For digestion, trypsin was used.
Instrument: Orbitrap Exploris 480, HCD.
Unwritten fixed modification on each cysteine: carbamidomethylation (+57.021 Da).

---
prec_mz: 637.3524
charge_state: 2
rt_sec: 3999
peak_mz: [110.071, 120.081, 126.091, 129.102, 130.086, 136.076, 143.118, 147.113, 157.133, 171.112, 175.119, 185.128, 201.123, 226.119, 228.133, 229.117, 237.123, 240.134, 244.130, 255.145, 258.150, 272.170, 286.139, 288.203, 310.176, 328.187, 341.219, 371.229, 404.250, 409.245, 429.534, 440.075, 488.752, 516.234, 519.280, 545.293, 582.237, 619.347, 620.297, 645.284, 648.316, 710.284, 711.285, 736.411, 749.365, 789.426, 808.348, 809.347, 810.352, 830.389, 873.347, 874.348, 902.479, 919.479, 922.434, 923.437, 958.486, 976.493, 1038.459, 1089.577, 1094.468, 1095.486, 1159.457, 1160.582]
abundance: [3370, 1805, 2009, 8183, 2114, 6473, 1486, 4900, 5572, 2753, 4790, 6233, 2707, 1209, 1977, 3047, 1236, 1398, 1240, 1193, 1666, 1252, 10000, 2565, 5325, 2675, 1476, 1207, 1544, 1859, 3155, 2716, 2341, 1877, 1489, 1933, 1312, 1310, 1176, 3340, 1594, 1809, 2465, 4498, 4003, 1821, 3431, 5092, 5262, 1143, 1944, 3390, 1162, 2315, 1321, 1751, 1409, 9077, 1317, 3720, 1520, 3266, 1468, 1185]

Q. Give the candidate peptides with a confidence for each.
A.
1. LALGGLTEDKEK - firm

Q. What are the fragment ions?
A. 129.102 [y1-H2O]; 130.086 [y1-NH3]; 147.113 [y1]; 157.133 [a2]; 185.128 [b2]; 228.133 [int LGG]; 341.219 [int LGGL]; 404.250 [y3]; 488.752 [y9++]; 519.280 [y4]; 545.293 [y10++]; 648.316 [y5]; 749.365 [y6]; 919.479 [y8]; 958.486 [y9-H2O]; 976.493 [y9]; 1089.577 [y10]

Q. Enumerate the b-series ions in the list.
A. b2.

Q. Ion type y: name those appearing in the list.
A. y1, y3, y4, y5, y6, y8, y9 and y10.

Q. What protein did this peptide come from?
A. Golgb1 protein (Golgb1, B2RWW2), residues 1563 to 1574.

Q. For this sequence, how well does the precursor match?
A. Error -1.8 ppm vs. calculated m/z 637.3535.